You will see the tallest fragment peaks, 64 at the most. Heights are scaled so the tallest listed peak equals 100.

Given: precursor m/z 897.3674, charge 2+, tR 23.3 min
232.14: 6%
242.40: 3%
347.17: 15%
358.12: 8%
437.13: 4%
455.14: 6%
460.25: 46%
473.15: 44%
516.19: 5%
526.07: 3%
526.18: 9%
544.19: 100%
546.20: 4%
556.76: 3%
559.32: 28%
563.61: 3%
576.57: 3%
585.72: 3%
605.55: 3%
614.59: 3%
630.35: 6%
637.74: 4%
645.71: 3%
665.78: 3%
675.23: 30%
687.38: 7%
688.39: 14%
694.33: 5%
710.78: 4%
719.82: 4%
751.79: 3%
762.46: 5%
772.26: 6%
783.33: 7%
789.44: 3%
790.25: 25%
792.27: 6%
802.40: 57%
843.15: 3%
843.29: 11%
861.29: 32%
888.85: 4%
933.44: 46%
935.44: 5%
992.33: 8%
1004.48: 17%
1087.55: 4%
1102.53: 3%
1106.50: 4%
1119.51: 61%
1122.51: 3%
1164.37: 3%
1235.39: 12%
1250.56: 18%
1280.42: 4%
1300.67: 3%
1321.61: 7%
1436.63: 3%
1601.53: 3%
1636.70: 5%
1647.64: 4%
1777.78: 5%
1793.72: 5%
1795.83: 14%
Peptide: [Acetyl]-DAEDAMDAMDGAVLDGR, 0.85
Calculated monoisotopic mass: 1792.7244 Da
Bond coverage: 15 of 16
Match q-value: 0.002
Organism: Homo sapiens
Neutral mass: 1792.720 Da
Annotation:
- 232.14: y2
- 347.17: y3
- 358.12: b3
- 455.14: b4-H2O
- 460.25: y4
- 473.15: b4
- 516.19: a5
- 526.18: b5-H2O
- 544.19: b5
- 559.32: y5
- 630.35: y6
- 675.23: b6
- 687.38: y7
- 783.33: y15++
- 790.25: b7
- 802.40: y8
- 843.29: b8-H2O
- 861.29: b8
- 888.85: precursor-NH3++
- 933.44: y9
- 992.33: b9
- 1004.48: y10
- 1119.51: y11
- 1164.37: b11
- 1250.56: y12
- 1321.61: y13
- 1436.63: y14
- 1636.70: y16
- 1793.72: precursor

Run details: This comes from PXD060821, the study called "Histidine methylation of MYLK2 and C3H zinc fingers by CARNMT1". The study's record names Caenorhabditis elegans and Homo sapiens. The sample: strain: Flp-In T-REx 293 (HEK293-derived). The enzyme used for digestion was trypsin. Spectra were acquired on timsTOF Pro.